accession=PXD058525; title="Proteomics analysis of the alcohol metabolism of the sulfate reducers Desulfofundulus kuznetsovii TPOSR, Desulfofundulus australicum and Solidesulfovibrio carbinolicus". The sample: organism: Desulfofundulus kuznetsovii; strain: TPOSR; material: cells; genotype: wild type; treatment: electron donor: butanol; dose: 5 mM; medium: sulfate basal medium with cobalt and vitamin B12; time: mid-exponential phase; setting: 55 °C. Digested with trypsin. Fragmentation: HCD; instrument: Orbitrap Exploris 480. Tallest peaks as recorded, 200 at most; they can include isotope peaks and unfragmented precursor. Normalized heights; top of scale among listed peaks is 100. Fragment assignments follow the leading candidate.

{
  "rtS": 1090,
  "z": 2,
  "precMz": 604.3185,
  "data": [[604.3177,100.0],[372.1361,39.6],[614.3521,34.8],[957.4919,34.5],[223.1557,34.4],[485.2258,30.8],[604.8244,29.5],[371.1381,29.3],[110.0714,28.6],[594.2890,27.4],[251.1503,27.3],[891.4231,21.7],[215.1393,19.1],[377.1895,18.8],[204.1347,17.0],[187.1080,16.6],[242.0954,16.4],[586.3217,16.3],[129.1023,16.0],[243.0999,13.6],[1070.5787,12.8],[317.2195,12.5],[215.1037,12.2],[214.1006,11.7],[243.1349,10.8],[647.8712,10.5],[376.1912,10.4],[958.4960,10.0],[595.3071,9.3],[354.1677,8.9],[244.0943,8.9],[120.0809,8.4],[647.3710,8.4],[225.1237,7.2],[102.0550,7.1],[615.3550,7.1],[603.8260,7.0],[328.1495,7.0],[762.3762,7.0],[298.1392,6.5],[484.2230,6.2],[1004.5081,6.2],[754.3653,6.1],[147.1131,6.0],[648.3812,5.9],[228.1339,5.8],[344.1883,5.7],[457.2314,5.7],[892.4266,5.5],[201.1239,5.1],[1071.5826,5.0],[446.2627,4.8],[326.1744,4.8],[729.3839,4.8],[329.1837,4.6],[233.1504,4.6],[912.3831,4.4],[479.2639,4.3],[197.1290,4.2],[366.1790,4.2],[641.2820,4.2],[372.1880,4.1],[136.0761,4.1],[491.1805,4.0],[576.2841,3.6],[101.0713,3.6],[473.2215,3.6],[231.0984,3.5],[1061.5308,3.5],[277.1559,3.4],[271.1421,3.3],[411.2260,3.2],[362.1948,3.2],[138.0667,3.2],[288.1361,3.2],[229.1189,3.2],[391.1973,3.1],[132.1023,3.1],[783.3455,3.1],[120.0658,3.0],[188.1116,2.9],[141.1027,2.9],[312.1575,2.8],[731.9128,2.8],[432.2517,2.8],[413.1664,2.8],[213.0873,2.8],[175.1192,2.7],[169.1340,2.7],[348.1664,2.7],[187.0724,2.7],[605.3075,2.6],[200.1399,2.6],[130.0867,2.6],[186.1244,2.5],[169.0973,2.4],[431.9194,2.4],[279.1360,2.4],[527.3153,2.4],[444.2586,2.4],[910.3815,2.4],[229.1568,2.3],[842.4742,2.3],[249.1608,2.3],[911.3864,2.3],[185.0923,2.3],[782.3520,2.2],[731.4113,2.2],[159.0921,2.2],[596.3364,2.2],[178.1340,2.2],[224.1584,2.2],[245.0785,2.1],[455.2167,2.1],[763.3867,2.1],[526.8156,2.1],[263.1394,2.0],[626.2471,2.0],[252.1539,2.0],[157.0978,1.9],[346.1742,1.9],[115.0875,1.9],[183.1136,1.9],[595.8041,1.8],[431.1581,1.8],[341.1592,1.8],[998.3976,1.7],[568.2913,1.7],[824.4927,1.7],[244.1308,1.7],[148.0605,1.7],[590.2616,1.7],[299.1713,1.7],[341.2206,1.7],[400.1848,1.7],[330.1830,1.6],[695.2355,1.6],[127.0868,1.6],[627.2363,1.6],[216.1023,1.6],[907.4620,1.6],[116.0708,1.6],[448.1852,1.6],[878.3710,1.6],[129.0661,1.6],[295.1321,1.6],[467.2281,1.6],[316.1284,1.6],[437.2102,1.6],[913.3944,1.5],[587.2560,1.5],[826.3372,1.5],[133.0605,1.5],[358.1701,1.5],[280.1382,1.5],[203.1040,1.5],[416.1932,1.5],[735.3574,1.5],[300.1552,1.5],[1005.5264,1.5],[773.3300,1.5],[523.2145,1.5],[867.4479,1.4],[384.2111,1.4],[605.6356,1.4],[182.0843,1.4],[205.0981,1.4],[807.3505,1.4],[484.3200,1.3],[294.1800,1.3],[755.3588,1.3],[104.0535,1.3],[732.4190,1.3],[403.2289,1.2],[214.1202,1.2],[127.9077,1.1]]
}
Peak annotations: 102.0550 (E immonium); 110.0714 (H immonium); 129.1023 (y1-H2O); 130.0867 (y1-NH3); 141.1027 (PA-CO internal); 147.1131 (y1); 169.0973 (PA internal); 185.0923 (DP-CO internal); 186.1244 (y2-H2O); 187.1080 (y2-NH3); 188.1116 (y2-NH3 M+1); 201.1239 (ID-CO internal); 204.1347 (y2); 213.0873 (DP internal); 215.1393 (EI-CO internal); 223.1557 (a2); 224.1584 (a2 M+1); 225.1237 (EI-H2O internal); 229.1189 (ID internal); 243.1349 (EI internal); 251.1503 (b2); 252.1539 (b2 M+1); 298.1392 (PAE internal); 300.1552 (EIG internal); 317.2195 (y3); 326.1744 (IDP internal); 346.1742 (b6^2); 348.1664 (b3-H2O); 366.1790 (b3); 411.2260 (PAEI internal); 413.1664 (DPAE internal); 437.2102 (b8-H2O^2); 446.2627 (y4); 457.2314 (IDID internal); 479.2639 (b4); 576.2841 (b5-H2O); 594.2890 (b5); 596.3364 (y6-H2O); 604.3177 (precursor^2); 604.8244 (precursor^2 M+1); 614.3521 (y6); 615.3550 (y6 M+1); 729.3839 (y7); 762.3762 (b7); 763.3867 (b7 M+1); 891.4231 (b8); 892.4266 (b8 M+1); 957.4919 (y9); 958.4960 (y9 M+1); 1004.5081 (b9); 1061.5308 (b10); 1070.5787 (y10); 1071.5826 (y10 M+1)
Suggested sequence: HIDIDPAEIGK, probability 0.99
Molecular formula: C53H86N14O18; Calculated mass: 1206.6245 Da; Precursor mass error: -1.7 ppm; Share of listed intensity explained: 54%; Bonds covered: 10 of 10; Precursor neutral mass: 1206.622 Da